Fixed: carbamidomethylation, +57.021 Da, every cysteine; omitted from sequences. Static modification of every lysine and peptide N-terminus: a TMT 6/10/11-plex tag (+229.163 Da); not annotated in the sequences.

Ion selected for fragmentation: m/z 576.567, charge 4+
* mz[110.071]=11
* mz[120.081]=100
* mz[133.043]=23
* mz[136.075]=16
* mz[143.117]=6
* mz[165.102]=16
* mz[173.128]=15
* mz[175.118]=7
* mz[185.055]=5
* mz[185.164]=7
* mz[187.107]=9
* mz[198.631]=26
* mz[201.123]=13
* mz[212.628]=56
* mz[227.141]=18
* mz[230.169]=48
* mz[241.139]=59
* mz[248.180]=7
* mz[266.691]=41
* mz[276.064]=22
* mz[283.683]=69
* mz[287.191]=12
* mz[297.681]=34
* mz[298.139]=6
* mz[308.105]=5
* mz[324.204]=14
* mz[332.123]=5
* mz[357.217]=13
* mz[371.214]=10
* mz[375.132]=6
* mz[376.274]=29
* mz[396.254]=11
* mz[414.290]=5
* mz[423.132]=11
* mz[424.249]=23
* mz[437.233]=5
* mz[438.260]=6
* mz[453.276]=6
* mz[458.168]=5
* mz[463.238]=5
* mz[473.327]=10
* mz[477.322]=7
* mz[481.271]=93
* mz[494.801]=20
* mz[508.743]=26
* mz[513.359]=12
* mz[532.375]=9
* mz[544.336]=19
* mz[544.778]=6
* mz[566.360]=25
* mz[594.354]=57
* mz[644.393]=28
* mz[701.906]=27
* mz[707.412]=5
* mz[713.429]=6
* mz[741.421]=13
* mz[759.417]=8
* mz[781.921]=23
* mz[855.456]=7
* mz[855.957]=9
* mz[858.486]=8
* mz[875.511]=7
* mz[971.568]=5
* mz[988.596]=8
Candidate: GHGLFCDVTVIVEDRK
Confidence: confident
Mods: only the fixed ones | Formula: C96[13C]8H169N25[15N]2O29S | Calculated mass: 2302.2509 Da | Intensity explained: 78% | Bonds covered: 13 of 15 | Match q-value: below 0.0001 | Protein: Transcriptional regulator Kaiso (Zbtb33, Q8BN78) | Taxon: Mus musculus | Precursor neutral mass: 2302.239 Da | Residues whose order the peaks leave open: V8-T9, V12-E13
Peak labels:
110.071,immonium H
120.081,immonium F
133.043,immonium C(cam)
173.128,internal-VT-28
201.123,internal-VT
212.628,b2^2+
230.169,tag ion
241.139,b3^2+
266.691,y2^2+
276.064,internal-CD
287.191,b1
297.681,b4^2+
308.105,internal-FC
324.204,y3^2+
371.214,b5^2+
375.132,internal-CDV
376.274,y1
396.254,a2
423.132,internal-FCD
424.249,b2
438.260,y5^2+
453.276,a3
481.271,b3
494.801,y6^2+
508.743,b7^2+
532.375,y2
544.336,y7^2+
566.360,a4
594.354,b4
644.393,y9^2+
701.906,y10^2+
713.429,a5
741.421,b5
759.417,y4-17
781.921,y11^2+
855.456,y12^2+
855.957,y12^2+ M+1
858.486,y5-17
875.511,y5
971.568,y6-17
988.596,y6

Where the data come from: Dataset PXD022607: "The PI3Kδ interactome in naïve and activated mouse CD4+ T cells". Organism of origin: Mus musculus. Conditions of this sample: material: CD4+ T cell blasts; extract: streptavidin affinity purification; mixed: p110δ-AviTag vs control pull-down, unstimulated vs TCR-stimulated. Enzyme used for proteolysis: trypsin. The mass spectrometer used was Q Exactive Plus, with HCD as the fragmentation method.